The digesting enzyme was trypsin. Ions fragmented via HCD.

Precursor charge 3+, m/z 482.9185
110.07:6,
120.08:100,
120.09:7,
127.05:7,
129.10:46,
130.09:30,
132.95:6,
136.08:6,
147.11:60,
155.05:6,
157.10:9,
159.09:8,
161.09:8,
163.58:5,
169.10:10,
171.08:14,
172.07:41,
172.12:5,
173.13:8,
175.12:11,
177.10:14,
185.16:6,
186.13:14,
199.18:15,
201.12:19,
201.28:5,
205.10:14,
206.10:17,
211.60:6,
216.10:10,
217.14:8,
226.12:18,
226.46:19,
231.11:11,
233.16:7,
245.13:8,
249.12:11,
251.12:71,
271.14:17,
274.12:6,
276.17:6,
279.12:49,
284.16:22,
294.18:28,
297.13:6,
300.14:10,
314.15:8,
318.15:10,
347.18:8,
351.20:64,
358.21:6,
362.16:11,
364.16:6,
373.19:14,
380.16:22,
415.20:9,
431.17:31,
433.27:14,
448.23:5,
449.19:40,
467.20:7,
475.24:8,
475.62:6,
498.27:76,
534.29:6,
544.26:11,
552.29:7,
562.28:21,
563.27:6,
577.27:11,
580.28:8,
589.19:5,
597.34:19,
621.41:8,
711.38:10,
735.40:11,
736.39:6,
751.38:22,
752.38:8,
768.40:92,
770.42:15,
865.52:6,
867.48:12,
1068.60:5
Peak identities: 120.08 (immonium F) | 129.10 (y1-H2O) | 130.09 (y1-NH3) | 147.11 (y1) | 157.10 (internal-VG) | 172.07 (internal-GN) | 173.13 (internal-SI-CO) | 177.10 (internal-FG-CO) | 201.12 (internal-SI) | 205.10 (internal-FG) | 231.11 (internal-FT-H2O) | 249.12 (internal-FT) | 251.12 (a2) | 271.14 (internal-VGN) | 276.17 (y2-H2O) | 279.12 (b2) | 294.18 (y2) | 351.20 (y3) | 362.16 (b3-H2O) | 380.16 (b3) | 449.19 (b4-H2O) | 467.20 (b4) | 498.27 (y4) | 552.29 (a5) | 562.28 (b5-H2O) | 580.28 (b5) | 597.34 (y5) | 711.38 (y6) | 751.38 (y7-NH3) | 768.40 (y7) | 867.48 (y8)
First choice: MFTSIVGNVFGFK
Est. probability: 0.99
Mass error: -2.8 ppm
Bonds covered: 11 of 12
Residues whose order the peaks leave open: M1-F2